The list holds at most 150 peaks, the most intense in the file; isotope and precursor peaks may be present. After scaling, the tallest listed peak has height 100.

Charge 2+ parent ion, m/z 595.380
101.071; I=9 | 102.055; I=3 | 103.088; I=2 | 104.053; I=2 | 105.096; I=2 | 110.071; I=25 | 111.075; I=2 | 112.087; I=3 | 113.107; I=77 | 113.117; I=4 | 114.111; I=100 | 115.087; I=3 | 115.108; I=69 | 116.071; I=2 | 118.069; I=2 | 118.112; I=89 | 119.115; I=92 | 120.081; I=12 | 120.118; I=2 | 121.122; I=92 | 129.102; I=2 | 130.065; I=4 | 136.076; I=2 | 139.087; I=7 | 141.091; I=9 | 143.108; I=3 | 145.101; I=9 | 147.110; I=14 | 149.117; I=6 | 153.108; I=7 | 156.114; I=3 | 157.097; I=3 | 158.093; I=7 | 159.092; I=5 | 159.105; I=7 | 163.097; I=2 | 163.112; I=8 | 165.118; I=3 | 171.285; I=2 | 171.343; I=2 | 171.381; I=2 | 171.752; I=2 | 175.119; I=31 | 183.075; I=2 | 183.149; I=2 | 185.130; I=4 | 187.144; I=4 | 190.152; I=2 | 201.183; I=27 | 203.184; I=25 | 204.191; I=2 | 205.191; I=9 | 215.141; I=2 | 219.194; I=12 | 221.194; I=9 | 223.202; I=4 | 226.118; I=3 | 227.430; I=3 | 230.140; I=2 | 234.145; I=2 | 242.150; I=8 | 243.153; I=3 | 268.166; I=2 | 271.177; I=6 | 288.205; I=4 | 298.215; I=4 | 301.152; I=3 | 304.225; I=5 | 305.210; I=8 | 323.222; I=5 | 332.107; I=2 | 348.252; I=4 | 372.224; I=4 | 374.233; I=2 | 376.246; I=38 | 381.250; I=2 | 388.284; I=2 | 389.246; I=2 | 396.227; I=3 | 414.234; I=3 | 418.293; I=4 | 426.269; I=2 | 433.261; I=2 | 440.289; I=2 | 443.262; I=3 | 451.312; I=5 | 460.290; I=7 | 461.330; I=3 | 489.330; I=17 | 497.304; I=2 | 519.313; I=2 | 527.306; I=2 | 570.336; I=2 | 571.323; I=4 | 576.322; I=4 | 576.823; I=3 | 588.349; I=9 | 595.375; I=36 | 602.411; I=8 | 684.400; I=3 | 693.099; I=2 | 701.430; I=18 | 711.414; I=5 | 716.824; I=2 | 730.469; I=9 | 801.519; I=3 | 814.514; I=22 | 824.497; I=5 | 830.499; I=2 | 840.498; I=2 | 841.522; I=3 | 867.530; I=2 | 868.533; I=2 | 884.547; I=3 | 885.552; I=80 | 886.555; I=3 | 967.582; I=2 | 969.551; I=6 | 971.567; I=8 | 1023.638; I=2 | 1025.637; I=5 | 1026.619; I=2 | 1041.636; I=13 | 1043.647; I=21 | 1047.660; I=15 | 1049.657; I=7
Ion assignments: 101.071 (immonium Q), 112.087 (immonium R-NH3), 113.107 (reporter), 113.117 (reporter), 114.111 (reporter), 115.108 (reporter), 118.112 (reporter), 119.115 (reporter), 120.118 (reporter), 121.122 (reporter), 158.093 (y(1)-NH3), 175.119 (y(1)), 271.177 (y(2)-NH3), 288.205 (y(2)), 301.152 (internal QAT), 348.252 (a(1)), 372.224 (y(3)-NH3), 376.246 (b(1)), 389.246 (y(3)), 414.234 (internal LQAT), 426.269 (internal ILQA), 443.262 (y(4)-NH3), 460.290 (y(4)), 461.330 (a(2)), 489.330 (b(2)), 570.336 (y(5)-H2O), 571.323 (y(5)-NH3), 588.349 (y(5)), 602.411 (b(3)), 684.400 (y(6)-NH3), 701.430 (y(6)), 730.469 (b(4)), 801.519 (b(5)), 814.514 (y(7)), 884.547 (b(6)-H2O), 885.552 (b(6)-NH3), 886.555 (b(6)-NH3 isotope)
Possible identities:
1) (itraq8)-AILQATLR, 99%
Theoretical neutral mass: 1188.7497 Da; Intensity explained: 63%; Bonds covered: 7 of 7; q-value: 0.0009; Precursor neutral mass: 1188.745 Da

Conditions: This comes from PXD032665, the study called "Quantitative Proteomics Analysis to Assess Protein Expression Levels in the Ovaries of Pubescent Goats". Sample: Capra hircus. Recorded for this sample: strain: Anhui white goat; material: ovary; itraq mix: prepubertal and pubertal ovaries. The proteins underwent trypsin digestion. Acquisition instrument: Q Exactive HF.